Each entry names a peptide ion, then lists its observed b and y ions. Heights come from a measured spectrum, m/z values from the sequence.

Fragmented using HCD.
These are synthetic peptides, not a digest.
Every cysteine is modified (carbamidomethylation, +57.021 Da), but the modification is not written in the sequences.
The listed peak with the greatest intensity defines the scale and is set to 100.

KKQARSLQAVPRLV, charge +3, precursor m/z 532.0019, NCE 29
118.086 Th, 2 = y1+
129.102 Th, 41 = b2++
242.666 Th, 2 = y4++
257.197 Th, 9 = b2+
350.217 Th, 2 = b6++
385.256 Th, 2 = b3+
406.759 Th, 5 = b7++
470.788 Th, 9 = b8++
484.324 Th, 22 = y4+
506.307 Th, 9 = b9++
555.841 Th, 14 = b10++
569.856 Th, 2 = y10++
583.393 Th, 4 = y5+
605.375 Th, 17 = y11++
654.430 Th, 9 = y6+
669.404 Th, 100 = y12++
733.452 Th, 82 = y13++
738.960 Th, 3 = b13++
782.488 Th, 3 = y7+
812.510 Th, 1 = b7+

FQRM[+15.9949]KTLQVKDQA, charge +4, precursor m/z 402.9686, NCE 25
216.621 Th, 5 = b3++
270.143 Th, 6 = b6+++
276.134 Th, 23 = b2+
344.685 Th, 5 = y6++
350.524 Th, 24 = b8+++
354.187 Th, 15 = b5++
404.710 Th, 32 = b6++
432.235 Th, 8 = b3+
461.252 Th, 100 = b7++
464.587 Th, 100 = b11+++
487.933 Th, 5 = y12+++
507.273 Th, 19 = b12+++
525.282 Th, 100 = b8++
560.304 Th, 23 = y5+
574.816 Th, 89 = b9++
579.271 Th, 5 = b4+
638.863 Th, 10 = b10++
688.362 Th, 5 = y6+
696.377 Th, 6 = b11++
707.366 Th, 8 = b5+
760.406 Th, 5 = b12++

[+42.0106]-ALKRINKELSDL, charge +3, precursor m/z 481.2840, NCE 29
132.102 Th, 32 = y1+
227.139 Th, 1 = b2+
247.129 Th, 18 = y2+
256.171 Th, 1 = b4++
312.713 Th, 1 = b5++
334.161 Th, 1 = y3+
433.782 Th, 5 = b7++
498.303 Th, 13 = b8++
511.335 Th, 2 = b4+
544.309 Th, 2 = y9++
554.846 Th, 23 = b9++
598.362 Th, 34 = b10++
608.356 Th, 20 = y10++
655.875 Th, 100 = b11++
664.898 Th, 42 = y11++
738.462 Th, 3 = b6+
866.557 Th, 2 = b7+
995.600 Th, 2 = b8+

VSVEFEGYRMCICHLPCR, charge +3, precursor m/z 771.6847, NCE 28
175.119 Th, 8 = y1+
187.108 Th, 26 = b2+
286.176 Th, 4 = b3+
415.219 Th, 6 = b4+
421.692 Th, 5 = y6++
432.202 Th, 22 = y3+
545.286 Th, 9 = y4+
682.345 Th, 16 = y5+
811.862 Th, 53 = y12++
876.383 Th, 45 = y13++
941.426 Th, 5 = b15++
949.918 Th, 100 = y14++
1014.439 Th, 91 = y15++
1063.973 Th, 38 = y16++
1107.489 Th, 45 = y17++

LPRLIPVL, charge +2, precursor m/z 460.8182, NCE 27
132.102 Th, 26 = y1+
211.144 Th, 2 = b2+
231.170 Th, 2 = y2+
240.668 Th, 1 = b4++
297.210 Th, 11 = b5++
328.223 Th, 26 = y3+
345.737 Th, 72 = b6++
367.245 Th, 2 = b3+
395.271 Th, 5 = b7++
480.329 Th, 13 = b4+
593.413 Th, 100 = b5+
710.492 Th, 1 = y6+
789.535 Th, 52 = b7+
807.545 Th, 7 = y7+

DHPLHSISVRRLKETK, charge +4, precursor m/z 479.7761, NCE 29
147.113 Th, 7 = y1+
248.160 Th, 7 = y2+
253.093 Th, 60 = b2+
300.648 Th, 2 = b5++
439.605 Th, 2 = y11+++
463.230 Th, 2 = b4+
471.269 Th, 8 = b12+++
485.291 Th, 16 = y12+++
522.986 Th, 6 = y13+++
555.337 Th, 100 = y14+++
556.981 Th, 4 = b14+++
558.846 Th, 1 = y9++
590.664 Th, 2 = b15+++
600.289 Th, 1 = b5+
615.388 Th, 3 = y10++
658.904 Th, 11 = y11++
727.434 Th, 17 = y12++
783.976 Th, 5 = y13++